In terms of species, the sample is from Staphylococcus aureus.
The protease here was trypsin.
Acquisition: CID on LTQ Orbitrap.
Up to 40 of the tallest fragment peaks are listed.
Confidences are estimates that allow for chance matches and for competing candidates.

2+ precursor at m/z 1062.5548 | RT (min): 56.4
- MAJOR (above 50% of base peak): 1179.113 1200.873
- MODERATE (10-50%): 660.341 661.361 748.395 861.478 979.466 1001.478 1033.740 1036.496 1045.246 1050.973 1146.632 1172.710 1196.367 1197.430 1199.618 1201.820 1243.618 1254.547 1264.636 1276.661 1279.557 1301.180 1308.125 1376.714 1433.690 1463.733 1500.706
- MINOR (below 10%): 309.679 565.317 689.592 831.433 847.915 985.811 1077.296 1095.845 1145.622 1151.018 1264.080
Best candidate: SYLEILEMGGGILSTVNATR
Certainty: very likely, 90%
Not ruled out: none
Elemental formula: C92H154N24O31S
Precursor error: +0.8 ppm
Source protein: Imidazolonepropionase (hutI, P64417)
Protein's organism: Staphylococcus aureus
Order not fixed by the main ion series: S1-E7, G10-I12, T15-R20
Labelled peaks:
  748.395 y7
  861.478 y8
  1376.714 b13
  1276.661 y13
  979.466 b8
  1463.733 b14
  1036.496 b9
  661.361 y6
  1146.632 y12 isotope
  1145.622 y12